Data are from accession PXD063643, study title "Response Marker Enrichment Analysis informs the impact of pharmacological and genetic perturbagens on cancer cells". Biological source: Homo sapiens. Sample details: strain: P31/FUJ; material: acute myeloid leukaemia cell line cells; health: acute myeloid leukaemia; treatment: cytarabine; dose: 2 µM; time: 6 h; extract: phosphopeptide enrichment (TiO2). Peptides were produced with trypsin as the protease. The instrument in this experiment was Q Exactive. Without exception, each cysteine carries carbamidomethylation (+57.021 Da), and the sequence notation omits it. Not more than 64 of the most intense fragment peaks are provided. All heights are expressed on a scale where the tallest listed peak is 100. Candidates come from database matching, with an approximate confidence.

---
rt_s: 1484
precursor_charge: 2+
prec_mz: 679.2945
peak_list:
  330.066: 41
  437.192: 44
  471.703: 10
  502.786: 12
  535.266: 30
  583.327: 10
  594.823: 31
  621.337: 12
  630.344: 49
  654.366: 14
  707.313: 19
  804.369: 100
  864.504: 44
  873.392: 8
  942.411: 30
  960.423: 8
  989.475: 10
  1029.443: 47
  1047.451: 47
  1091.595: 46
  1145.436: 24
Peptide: (ac)-MHSSSPSPTNDR
Assignment confidence: fairly confident
Monoisotopic mass: 1356.5728 Da
Explained intensity: 22%
Protein match: Isoform 2 of Coenzyme Q-binding protein COQ10 homolog A, mitochondrial (COQ10A, Q96MF6-2)
Protein positions: 1-12
Taxon: Homo sapiens
Neutral mass: 1356.574 Da
Peak annotations: 873.392 -> y8, 942.411 -> y9-18, 960.423 -> y9, 1029.443 -> y10-18, 1047.451 -> y10